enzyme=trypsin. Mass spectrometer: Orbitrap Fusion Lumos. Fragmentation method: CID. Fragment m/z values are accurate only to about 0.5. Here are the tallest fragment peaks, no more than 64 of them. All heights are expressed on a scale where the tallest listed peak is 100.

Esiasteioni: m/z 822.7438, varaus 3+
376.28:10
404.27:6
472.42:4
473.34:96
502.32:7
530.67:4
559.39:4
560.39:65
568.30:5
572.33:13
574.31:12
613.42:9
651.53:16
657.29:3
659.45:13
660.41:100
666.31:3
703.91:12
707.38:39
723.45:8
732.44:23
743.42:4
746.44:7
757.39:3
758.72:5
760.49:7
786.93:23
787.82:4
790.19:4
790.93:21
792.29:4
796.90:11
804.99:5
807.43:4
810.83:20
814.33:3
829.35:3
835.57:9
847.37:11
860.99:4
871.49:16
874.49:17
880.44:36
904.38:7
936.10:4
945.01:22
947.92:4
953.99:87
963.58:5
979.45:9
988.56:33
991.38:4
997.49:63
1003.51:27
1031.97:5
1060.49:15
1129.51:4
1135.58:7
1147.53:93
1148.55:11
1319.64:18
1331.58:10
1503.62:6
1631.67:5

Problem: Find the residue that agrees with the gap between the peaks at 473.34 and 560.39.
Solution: The residue mass of serine (S) is 87.03, which matches the gap of 87.05.

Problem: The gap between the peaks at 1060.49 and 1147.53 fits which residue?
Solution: Delta = 87.04; match: serine (S) (residue mass 87.03).

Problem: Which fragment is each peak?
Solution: [(376.28, "y1 +K(tmt)"), (473.34, "y2 +P"), (560.39, "y3 +S"), (707.38, "y4 +F"), (835.57, "y5 +Q"), (963.58, "y6 +Q"), (1135.58, "y8 +GD"), (568.30, "y8 2+"), (1319.64, "y10 +PS"), (660.41, "y10 2+"), (703.91, "y11 2+ +S"), (732.44, "y12 2+ +G"), (796.90, "y13 2+ +E"), (860.99, "y14 2+ +Q"), (904.38, "y15 2+ +S"), (947.92, "y16 2+ +S"), (1031.97, "y18 2+ +PA"), (404.27, "b2 +(tmt)-SS"), (572.33, "b4 +PA"), (659.45, "b5 +S"), (746.44, "b6 +S"), (874.49, "b7 +Q"), (1003.51, "b8 +E"), (1060.49, "b9 +G"), (1147.53, "b10 +S"), (574.31, "b10 2+"), (1331.58, "b12 +PS"), (666.31, "b12 2+"), (1503.62, "b14 +GD"), (1631.67, "b15 +Q"), (880.44, "b16 2+ +Q"), (953.99, "b17 2+ +F"), (997.49, "b18 2+ +S"), (651.53, "y10-H2O 2+"), (723.45, "y12-H2O 2+"), (1129.51, "b10-H2O"), (657.29, "b12-H2O 2+"), (743.42, "b14-H2O 2+"), (807.43, "b15-H2O 2+"), (871.49, "b16-H2O 2+"), (945.01, "b17-H2O 2+"), (988.56, "b18-H2O 2+"), (1148.55, "b10 iso1")]

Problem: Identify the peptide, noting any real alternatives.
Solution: (tmt)-SSPASSQEGSPSGDQQFSPK(tmt)
Assignment confidence: high
Other possibilities: none found

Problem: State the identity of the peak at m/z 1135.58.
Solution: That's y8 at m/z 1135.58, in other words the last 8 residues (GDQQFSPK), charge 1+.

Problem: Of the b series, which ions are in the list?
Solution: b2, b4, b5, b6, b7, b8, b9, b10, b12, b14, b15, b16, b17 and b18.